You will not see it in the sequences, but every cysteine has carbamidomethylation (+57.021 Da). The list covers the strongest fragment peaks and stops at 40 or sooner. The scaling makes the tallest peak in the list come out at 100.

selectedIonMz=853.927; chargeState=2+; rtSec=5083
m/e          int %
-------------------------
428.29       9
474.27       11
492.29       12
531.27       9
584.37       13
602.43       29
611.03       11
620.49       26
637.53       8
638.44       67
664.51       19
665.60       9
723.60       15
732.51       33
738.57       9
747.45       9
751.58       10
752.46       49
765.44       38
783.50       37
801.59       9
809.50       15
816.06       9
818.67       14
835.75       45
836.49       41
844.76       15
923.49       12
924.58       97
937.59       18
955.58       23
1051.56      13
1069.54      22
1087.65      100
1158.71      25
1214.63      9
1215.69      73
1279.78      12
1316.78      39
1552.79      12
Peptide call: SGVFTGAYATNPLSGEK(+8.01) (prob. 0.99)
Elemental formula: C69[13C]6H115N17[15N]2O26
Matched intensity: 80%
Protein match: Leucine--tRNA ligase (leuS, A6QHU1)
Protein positions: 302-318
Neutral mass: 1705.839 Da
Residues whose order the peaks leave open: S1-V3, A9-T10, P12-L13, S14-E16
Assignments: y4 428.29, b5-H2O 474.27, b5 492.29, b6-H2O 531.27, b7-H2O 602.43, b7 620.49, y6 638.44, y14-H2O^2 723.60, y14^2 732.51, y7 752.46, b8-H2O 765.44, b8 783.50, y16-H2O^2 801.59, b9-H2O or y8-NH3 836.49, y9 924.58, b10-H2O 937.59, b10 955.58, b11-H2O 1051.56, b11 1069.54, y10 1087.65, y11 1158.71, y12 1215.69, b13 1279.78, y13 1316.78, b16 1552.79

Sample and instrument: The sample originates from Staphylococcus aureus subsp. aureus str. Newman. Proteins were subjected to digestion with trypsin. Dissociation method: CID. Low-resolution MS/MS; allow 0.5 m/z on fragment masses.